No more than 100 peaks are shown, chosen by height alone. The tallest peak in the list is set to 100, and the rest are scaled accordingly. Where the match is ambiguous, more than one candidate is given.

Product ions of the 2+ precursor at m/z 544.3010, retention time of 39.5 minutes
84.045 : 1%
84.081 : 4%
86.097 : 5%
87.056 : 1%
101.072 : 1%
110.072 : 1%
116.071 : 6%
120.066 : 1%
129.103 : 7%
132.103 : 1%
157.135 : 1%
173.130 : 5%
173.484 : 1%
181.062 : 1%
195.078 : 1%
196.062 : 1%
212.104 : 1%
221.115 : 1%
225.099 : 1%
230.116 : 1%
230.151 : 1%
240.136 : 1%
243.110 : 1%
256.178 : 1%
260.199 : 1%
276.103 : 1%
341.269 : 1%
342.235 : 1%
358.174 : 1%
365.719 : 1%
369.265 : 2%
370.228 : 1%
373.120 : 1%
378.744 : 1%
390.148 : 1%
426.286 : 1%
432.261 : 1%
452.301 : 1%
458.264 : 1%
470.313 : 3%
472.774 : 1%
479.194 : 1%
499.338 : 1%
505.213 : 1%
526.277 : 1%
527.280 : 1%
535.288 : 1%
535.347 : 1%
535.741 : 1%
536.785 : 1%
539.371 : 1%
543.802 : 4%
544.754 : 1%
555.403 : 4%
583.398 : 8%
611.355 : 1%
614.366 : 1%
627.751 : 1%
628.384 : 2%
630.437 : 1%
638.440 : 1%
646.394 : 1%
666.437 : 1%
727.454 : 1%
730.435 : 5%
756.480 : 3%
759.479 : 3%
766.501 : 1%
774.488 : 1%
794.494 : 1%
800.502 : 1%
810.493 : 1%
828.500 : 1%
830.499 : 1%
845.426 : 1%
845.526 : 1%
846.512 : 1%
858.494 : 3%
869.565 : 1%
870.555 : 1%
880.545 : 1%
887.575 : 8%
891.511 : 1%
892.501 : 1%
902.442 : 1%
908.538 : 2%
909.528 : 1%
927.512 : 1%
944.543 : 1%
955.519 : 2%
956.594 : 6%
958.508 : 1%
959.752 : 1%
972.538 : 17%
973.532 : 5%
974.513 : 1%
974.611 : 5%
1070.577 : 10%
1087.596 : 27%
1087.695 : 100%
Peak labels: y1 (116.071); y2 (230.116); y3 (358.174); y4 (505.213); b2 (256.178); b3 (369.265); b4 (470.313); b5 (583.398); b6 (730.435); b6++ (365.719); b7 (858.494); b8 (972.538); y2-H2O (212.104); b4-H2O (452.301); b6-CH4SO (666.437); b7-CH4SO (794.494); b8-CH4SO (908.538); b8-NH3 (955.519); a3 (341.269); a5 (555.403); a7 (830.499); a8 (944.543); p (1087.596); int M(ox)QN (390.148); Q-NH3 immonium (84.045); L/I immonium (86.097); N immonium (87.056); Q immonium (101.072)
Candidate: RVITIM(ox)QNP (confidence 99%)
Mods: oxidation on M6
Molecular formula: C46H82N14O14S
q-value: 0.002
Protein match: Small ribosomal subunit protein uS13 (RPS18, P62269)
Protein's organism: Homo sapiens
Neutral mass: 1086.587 Da
Probably co-isolated: SLKERLTKI/2 at m/z 544.35, with y1 (132.103); y2 (260.199); b4 (458.264); b5 (614.366); y5 (630.437); b6 (727.454); y6 (759.479); b7 (828.500); y7 (887.575); b8 (956.594)

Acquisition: Material from Homo sapiens was analysed. The sample: run type: fraction series; strain: SK-N-MC expressing HLA-A*02:01; material: cells; health: Ewing sarcoma; treatment: untreated; extract: HLA class I peptides (bb7.2 immunoprecipitation); fraction: 8. The spectra come from peptides that were not subjected to protease digestion. The peptides were measured on Orbitrap Fusion.